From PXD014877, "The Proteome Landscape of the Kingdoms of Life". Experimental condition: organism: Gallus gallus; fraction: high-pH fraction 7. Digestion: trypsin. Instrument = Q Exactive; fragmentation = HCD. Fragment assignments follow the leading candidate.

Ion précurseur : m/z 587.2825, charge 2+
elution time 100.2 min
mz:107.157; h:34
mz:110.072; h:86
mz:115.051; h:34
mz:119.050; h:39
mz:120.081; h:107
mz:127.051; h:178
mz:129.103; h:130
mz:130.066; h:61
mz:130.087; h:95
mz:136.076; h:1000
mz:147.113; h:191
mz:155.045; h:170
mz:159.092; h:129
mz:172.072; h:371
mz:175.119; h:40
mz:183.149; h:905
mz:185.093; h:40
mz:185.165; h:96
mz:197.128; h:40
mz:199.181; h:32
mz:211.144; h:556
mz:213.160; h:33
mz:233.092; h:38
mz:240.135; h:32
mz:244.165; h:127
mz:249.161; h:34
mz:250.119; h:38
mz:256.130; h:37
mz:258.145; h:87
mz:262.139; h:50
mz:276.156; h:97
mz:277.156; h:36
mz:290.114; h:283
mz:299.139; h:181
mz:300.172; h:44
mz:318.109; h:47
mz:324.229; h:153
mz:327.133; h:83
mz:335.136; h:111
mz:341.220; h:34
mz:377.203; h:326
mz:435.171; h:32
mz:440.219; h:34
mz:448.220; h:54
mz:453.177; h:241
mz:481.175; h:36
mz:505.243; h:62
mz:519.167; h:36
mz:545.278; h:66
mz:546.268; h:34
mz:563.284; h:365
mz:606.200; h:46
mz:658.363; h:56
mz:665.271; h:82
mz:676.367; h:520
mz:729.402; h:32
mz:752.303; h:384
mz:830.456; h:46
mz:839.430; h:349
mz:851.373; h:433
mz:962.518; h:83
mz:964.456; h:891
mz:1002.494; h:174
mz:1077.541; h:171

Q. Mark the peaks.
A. y1 = 147.11; y2 = 276.16; y3 = 377.20; y4 = 563.28; y5 = 676.37; y6 = 839.43; y7 = 1002.49; b2 = 172.07; b3 = 335.14; y1-H2O = 129.10; y1-NH3 = 130.09; y2-H2O = 258.15; y4-H2O = 545.28; b2-NH3 = 155.05; b3-NH3 = 318.11; b4-NH3 = 481.18; int(YL-CO) = 249.16; int(YL) = 277.16; int(YY-CO) = 299.14; int(LW) = 300.17; int(YY) = 327.13; int(YYL) = 440.22; imm. Y = 136.08; imm. W = 159.09

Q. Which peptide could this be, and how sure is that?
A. GNYYLWTEK, probability 0.99